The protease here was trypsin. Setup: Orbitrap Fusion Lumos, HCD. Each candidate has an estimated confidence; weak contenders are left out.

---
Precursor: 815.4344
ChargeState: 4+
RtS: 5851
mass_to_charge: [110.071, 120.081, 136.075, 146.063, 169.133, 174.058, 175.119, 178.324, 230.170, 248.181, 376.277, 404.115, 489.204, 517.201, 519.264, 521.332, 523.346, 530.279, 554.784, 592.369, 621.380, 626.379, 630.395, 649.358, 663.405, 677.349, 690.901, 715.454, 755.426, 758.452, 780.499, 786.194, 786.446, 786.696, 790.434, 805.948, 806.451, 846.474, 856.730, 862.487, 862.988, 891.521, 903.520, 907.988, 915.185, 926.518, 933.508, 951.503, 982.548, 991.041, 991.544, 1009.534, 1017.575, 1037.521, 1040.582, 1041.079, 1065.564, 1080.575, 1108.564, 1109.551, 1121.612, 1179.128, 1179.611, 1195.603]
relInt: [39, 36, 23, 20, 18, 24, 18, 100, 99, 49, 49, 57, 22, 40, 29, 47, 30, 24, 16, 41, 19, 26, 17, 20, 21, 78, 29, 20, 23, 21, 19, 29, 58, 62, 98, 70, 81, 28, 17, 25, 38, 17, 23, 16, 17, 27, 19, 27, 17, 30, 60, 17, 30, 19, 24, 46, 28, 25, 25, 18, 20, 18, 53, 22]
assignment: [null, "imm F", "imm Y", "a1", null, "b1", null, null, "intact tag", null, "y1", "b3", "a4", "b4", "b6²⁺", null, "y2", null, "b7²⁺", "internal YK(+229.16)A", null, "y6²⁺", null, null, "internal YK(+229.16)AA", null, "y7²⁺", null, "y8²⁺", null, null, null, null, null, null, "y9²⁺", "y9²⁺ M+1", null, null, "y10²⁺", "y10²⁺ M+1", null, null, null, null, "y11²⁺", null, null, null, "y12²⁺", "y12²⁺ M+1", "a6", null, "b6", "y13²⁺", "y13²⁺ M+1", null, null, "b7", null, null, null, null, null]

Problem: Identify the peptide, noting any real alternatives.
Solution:
- (+42.01)-MDDIYK(+229.16)AAVEQLTEEQK(+229.16)NEFK(+229.16), 99%

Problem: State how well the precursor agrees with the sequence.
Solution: The deviation from the calculated m/z of 815.4347 is -0.4 ppm.

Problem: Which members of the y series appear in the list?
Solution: y1, y2, y6, y7, y8, y9, y10, y11, y12 and y13.